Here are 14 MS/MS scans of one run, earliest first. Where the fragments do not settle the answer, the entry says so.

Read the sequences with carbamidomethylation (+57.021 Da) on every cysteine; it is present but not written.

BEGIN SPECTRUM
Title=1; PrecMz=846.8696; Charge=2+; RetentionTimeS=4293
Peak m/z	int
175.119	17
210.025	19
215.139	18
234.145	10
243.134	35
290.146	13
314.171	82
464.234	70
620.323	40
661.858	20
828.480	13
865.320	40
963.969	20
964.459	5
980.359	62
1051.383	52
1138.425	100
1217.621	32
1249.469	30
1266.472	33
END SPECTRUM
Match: ELALQSAN(deam)GSNSDDDR (99%)
Modified residues: deamidation on N8
Error: +0.7 ppm
Share of listed intensity explained: 63%
Source protein: Flagellin (fliC, Q88ES5)
Precursor neutral mass: 1691.725 Da
Interpreted peaks:
- 175.12: y1
- 290.15: y2
- 865.32: y8
- 980.36: y9
- 1051.38: y10
- 1138.43: y11
- 1266.47: y12
- 243.13: b2
- 314.17: b3
- 215.14: a2

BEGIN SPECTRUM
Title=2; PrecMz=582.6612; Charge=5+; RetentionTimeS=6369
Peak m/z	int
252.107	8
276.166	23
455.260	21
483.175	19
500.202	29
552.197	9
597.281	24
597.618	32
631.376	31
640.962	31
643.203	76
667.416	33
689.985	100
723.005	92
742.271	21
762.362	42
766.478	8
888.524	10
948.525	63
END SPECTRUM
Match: NHACCVVFMHEHDLNNRPEWSQK isolated at M+1 (80%)
Precursor neutral mass: 2908.270 Da (M+1 peak)
Interpreted peaks:
- 762.36: y12²⁺
- 597.28: y14³⁺
- 640.96: y15³⁺
- 689.99: y16³⁺
- 723.01: y17³⁺
- 252.11: b2
- 483.18: b4
- 643.20: b5
- 742.27: b6
- 597.62: y14³⁺ M+1

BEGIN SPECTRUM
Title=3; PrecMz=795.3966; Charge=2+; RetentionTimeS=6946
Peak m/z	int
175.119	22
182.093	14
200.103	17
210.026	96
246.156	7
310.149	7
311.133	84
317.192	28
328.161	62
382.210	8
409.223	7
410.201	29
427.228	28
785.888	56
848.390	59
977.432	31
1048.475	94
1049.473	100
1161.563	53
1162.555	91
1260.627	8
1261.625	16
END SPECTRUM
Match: QAQVIAEGMEVDAAR isolated at M+2 (99%)
Modified residues: none
Share of listed intensity explained: 79%
Source protein: 3-carboxy-cis,cis-muconate cycloisomerase (pcaB, Q88N37)
Precursor neutral mass: 1588.779 Da (M+2 peak)
Interpreted peaks:
- 175.12: y1
- 246.16: y2
- 317.19: y3
- 848.39: y8
- 977.43: y9
- 1048.48: y10
- 1161.56: y11
- 1260.63: y12
- 200.10: b2
- 328.16: b3
- 427.23: b4
- 182.09: b2-H2O
- 310.15: b3-H2O
- 311.13: b3-NH3
- 409.22: b4-H2O
- 410.20: b4-NH3
- 785.89: precursor-NH3²⁺
- 1049.47: y10 M+1
- 1261.63: y12 M+1

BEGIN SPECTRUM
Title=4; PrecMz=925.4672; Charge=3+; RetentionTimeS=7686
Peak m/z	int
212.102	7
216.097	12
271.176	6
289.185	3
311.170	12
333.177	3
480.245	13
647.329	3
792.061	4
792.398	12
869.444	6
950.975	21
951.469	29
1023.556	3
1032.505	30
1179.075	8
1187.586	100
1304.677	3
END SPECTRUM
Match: LASQPNVYYAQAYSGHGLNATHLAAR isolated at M+1 (60%)
Precursor neutral mass: 2773.380 Da (M+1 peak)
Interpreted peaks:
- 1023.56: y10
- 1304.68: y13
- 869.44: y17²⁺
- 950.98: y18²⁺
- 1032.51: y19²⁺
- 1187.59: y22²⁺
- 1179.08: y22-NH3²⁺
- 480.25: b5-NH3
- 212.10: int PN
- 216.10: int SQ
- 311.17: int PNV
- 951.47: y18²⁺ M+1

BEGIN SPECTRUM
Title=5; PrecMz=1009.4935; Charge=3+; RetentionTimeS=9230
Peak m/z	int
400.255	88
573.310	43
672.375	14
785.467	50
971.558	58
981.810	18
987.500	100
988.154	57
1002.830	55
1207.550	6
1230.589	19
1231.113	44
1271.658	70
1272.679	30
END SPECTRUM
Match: NTYQM(ox)HNEGVLSAYKDNASVIVGNVAGR isolated at M+3 (50%)
Precursor neutral mass: 3025.459 Da (M+3 peak)
Interpreted peaks:
- 573.31: y6
- 672.38: y7
- 785.47: y8
- 971.56: y10
- 1271.66: y13
- 1002.83: precursor-NH3³⁺

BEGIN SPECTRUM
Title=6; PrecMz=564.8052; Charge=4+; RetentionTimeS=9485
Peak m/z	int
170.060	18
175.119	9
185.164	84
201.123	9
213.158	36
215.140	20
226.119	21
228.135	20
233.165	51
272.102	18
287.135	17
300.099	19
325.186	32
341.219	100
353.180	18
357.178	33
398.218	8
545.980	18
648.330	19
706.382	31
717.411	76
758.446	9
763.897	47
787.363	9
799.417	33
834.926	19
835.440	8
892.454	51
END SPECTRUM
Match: VLLFDAAN(deam)GERLHLASTGATAK (80%)
Precursor neutral mass: 2255.192 Da
Interpreted peaks:
- 706.38: y8
- 763.90: y15²⁺
- 799.42: y16²⁺
- 834.93: y17²⁺
- 892.45: y18²⁺
- 213.16: b2
- 201.12: y2-NH3
- 185.16: a2

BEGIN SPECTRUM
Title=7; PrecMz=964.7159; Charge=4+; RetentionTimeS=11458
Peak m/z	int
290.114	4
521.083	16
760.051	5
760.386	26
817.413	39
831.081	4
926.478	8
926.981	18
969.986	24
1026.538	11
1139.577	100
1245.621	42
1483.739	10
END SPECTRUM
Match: SMAANPIVFACSNPDPEISPELAHATRNDVIMATGR isolated at M+3 (25%); else SMAAN(deam)PIVFACSNPDPEISPELAHATRNDVIMATGR isolated at M+2 (15%); else SMAANPIVFACSN(deam)PDPEISPELAHATRNDVIMATGR isolated at M+2 (15%)
Precursor neutral mass: 3854.834 Da (M+3 peak)
Interpreted peaks for the leading candidate:
- 926.48: y17²⁺
- 969.99: y18²⁺
- 1026.54: y19²⁺
- 1139.58: y21²⁺
- 760.05: y21³⁺
- 1245.62: y23²⁺
- 290.11: b3
- 760.39: y21³⁺ M+1
- 926.98: y17²⁺ M+1

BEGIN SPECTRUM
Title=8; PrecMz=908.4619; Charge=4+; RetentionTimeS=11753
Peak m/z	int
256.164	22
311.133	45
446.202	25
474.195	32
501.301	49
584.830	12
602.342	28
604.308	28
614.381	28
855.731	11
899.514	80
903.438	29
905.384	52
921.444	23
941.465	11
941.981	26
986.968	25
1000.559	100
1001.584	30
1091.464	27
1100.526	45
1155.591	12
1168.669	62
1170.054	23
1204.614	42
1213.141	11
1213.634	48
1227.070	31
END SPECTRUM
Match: QQAYIN(deam)GEWLDADNGQTIKVTNPATGEVIGTVPK isolated at M+2 (55%); else QQAYINGEWLDADN(deam)GQTIKVTNPATGEVIGTVPK isolated at M+2 (20%); else QQAYINGEWLDADNGQTIKVTNPATGEVIGTVPK isolated at M+3 (5%)
Precursor neutral mass: 3629.818 Da (M+2 peak)
Interpreted peaks for the leading candidate:
- 501.30: y5
- 614.38: y6
- 899.51: y9
- 1000.56: y10
- 1168.67: y12
- 584.83: y12²⁺
- 1155.59: y23²⁺
- 1213.14: y24²⁺
- 604.31: b5
- 905.38: b8
- 1091.46: b9
- 1204.61: y24-NH3²⁺
- 311.13: b3-NH3
- 474.20: b4-NH3
- 903.44: precursor-H2O⁴⁺
- 1213.63: y24²⁺ M+1

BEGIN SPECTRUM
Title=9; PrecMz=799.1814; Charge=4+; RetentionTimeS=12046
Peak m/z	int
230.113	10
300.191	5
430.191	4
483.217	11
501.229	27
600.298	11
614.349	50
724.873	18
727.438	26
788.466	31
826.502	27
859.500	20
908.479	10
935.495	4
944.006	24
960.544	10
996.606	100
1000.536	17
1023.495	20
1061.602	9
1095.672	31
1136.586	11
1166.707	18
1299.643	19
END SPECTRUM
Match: ALLAHLKDNPQLLGEDSALMTTASTQALLR isolated at M+2 (60%)
Precursor neutral mass: 3192.696 Da (M+2 peak)
Interpreted peaks:
- 788.47: y7
- 859.50: y8
- 960.54: y9
- 1061.60: y10
- 908.48: b17²⁺
- 944.01: b18²⁺
- 1000.54: b19²⁺
- 935.50: b18-NH3²⁺

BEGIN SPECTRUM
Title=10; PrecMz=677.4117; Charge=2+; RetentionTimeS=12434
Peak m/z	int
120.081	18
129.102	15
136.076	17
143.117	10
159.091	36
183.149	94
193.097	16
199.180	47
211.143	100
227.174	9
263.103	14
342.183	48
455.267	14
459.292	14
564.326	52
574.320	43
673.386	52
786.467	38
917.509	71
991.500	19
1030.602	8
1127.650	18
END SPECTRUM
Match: LIPLMIVN(deam)ALAGK (99%)
Modified residues: deamidation on N8
Error: -1.0 ppm
Share of listed intensity explained: 83%
Source protein: dTDP-glucose 4,6-dehydratase (rffG, Q88LZ1)
Precursor neutral mass: 1352.809 Da
Interpreted peaks:
- 459.29: y5
- 574.32: y6
- 673.39: y7
- 786.47: y8
- 917.51: y9
- 1030.60: y10
- 1127.65: y11
- 564.33: y11²⁺
- 227.17: b2
- 129.10: y1-H2O
- 199.18: a2
- 183.15: int IP-CO
- 211.14: int IP
- 342.18: int PLM
- 455.27: int IPLM

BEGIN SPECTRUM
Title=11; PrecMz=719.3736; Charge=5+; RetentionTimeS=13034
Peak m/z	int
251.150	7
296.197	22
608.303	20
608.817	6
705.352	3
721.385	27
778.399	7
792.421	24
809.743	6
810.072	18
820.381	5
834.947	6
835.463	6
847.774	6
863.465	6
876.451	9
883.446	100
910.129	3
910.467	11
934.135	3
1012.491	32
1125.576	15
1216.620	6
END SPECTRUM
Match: LHLDELAATSLETLKLNYPDHPSLVDGEFQPK isolated at M+2 (75%); else LHLDELAATSLETLKLNYPDHPSLVDGQFEPK isolated at M+2 (10%)
Precursor neutral mass: 3591.832 Da (M+2 peak)
Interpreted peaks for the leading candidate:
- 705.35: y6
- 820.38: y7
- 1216.62: y11
- 608.82: y11²⁺
- 809.74: y21³⁺
- 876.45: y23³⁺
- 910.13: y24³⁺
- 251.15: b2
- 608.30: b5
- 721.39: b6
- 792.42: b7
- 863.47: b8
- 835.46: a8
- 810.07: y21³⁺ M+1
- 910.47: y24³⁺ M+1

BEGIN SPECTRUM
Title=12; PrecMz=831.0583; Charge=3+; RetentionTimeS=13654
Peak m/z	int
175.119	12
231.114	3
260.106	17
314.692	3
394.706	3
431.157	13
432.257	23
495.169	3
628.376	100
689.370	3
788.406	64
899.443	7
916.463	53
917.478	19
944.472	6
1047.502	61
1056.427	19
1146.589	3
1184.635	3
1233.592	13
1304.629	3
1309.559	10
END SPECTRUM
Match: EFDGLSYEDIASVM(ox)QCPVGTVR isolated at M+2 (90%)
Modified residues: oxidation on M14
Share of listed intensity explained: 70%
Source protein: RNA polymerase sigma factor (rpoE, Q88MZ1)
Precursor neutral mass: 2490.153 Da (M+2 peak)
Interpreted peaks:
- 175.12: y1
- 432.26: y4
- 628.38: y6
- 314.69: y6²⁺
- 788.41: y7
- 394.71: y7²⁺
- 916.46: y8
- 1056.43: b9
- 899.44: y8-NH3
- 431.16: b4-H2O
- 1309.56: b12-H2O
- 495.17: int SYED

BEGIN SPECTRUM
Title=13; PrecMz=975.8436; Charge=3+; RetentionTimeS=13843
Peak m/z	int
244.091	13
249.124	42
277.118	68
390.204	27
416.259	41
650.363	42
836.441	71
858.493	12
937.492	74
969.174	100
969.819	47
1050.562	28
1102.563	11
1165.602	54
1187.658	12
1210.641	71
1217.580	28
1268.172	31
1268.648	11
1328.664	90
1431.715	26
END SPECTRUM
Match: EFINPEIDKLMYDKSIESLEILQR isolated at M+2 (80%); else EFIN(deam)PEIDKLMYDKSIESLEILQR isolated at M+1 (5%)
Source protein: Uncharacterized protein (PP_1788, Q88LY8)
Precursor neutral mass: 2924.509 Da (M+2 peak)
Interpreted peaks for the leading candidate:
- 416.26: y3
- 858.49: y7
- 1187.66: y10
- 1210.64: y20²⁺
- 277.12: b2
- 390.20: b3
- 249.12: a2
- 969.17: precursor-H2O³⁺

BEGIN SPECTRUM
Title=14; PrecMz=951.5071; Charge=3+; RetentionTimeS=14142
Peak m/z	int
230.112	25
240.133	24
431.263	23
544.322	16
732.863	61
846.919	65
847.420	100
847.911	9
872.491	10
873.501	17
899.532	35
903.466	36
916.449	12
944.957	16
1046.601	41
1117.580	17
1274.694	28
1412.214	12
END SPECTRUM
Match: VSAVLQHVHSNYEIDLFQNLLAAAAK isolated at M+1 (60%)
Precursor neutral mass: 2851.499 Da (M+1 peak)
Interpreted peaks:
- 431.26: y5
- 899.53: y9
- 1046.60: y10
- 1274.69: y12
- 732.86: b13²⁺
- 846.92: b15²⁺
- 903.47: b16²⁺
- 240.13: b3-H2O
- 847.42: b15²⁺ M+1

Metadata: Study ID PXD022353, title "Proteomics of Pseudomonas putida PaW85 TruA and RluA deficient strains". organism=Pseudomonas putida KT2440. Conditions of this sample: strain: PaW85 (KT2440 isogenic); material: whole cells; genotype: truA deletion; medium: M9 glucose + casamino acids; time: mid-log phase. The protease here was trypsin. MS used: LTQ Orbitrap XL.